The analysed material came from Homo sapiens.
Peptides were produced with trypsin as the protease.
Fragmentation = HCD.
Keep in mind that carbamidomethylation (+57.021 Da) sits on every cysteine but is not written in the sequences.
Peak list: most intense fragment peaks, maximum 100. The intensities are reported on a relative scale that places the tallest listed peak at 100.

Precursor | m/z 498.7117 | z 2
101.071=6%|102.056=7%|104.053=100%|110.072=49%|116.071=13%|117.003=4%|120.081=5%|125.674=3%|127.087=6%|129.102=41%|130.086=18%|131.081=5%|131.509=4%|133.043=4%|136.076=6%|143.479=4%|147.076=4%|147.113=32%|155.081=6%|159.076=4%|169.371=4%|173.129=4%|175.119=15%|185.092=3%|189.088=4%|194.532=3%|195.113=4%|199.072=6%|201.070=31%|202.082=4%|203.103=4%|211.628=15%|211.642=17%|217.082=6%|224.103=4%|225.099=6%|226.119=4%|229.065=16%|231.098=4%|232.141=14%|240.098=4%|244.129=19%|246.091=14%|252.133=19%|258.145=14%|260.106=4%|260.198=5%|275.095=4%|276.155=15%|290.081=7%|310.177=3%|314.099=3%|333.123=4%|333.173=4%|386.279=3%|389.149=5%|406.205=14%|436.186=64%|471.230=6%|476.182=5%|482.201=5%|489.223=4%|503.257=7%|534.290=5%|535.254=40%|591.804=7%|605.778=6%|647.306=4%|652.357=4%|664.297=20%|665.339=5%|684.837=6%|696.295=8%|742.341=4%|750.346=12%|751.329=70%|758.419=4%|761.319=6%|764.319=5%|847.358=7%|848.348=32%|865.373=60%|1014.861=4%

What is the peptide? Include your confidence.
MNSQ[Deamidated]VCEK (secure, 99%)

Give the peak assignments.
147.113 [y1], 276.155 [y2], 436.186 [y3], 535.254 [y4], 664.297 [y5], 751.329 [y6], 865.373 [y7], 246.091 [b2], 333.123 [b3], 129.102 [y1-H2O], 130.086 [y1-NH3], 258.145 [y2-H2O], 847.358 [y7-H2O], 848.348 [y7-NH3], 229.065 [b2-NH3], 189.088 [internal SQ[Deamidated]-CO], 199.072 [internal SQ[Deamidated]-H2O], 202.082 [internal NS], 217.082 [internal SQ[Deamidated]], 260.106 [internal VC], 290.081 [internal CE], 389.149 [internal Q[Deamidated]VC], 476.182 [internal SQ[Deamidated]VC], 102.056 [imm(E)], 104.053 [imm(M)], 133.043 [imm(C(cam))]

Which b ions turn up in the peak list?
b2 and b3.

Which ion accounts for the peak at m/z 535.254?
What appears at m/z 535.254 is y4, namely the last 4 residues (VCEK), charge 1+.

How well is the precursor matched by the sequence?
The deviation from the calculated m/z of 498.7099 is +3.6 ppm.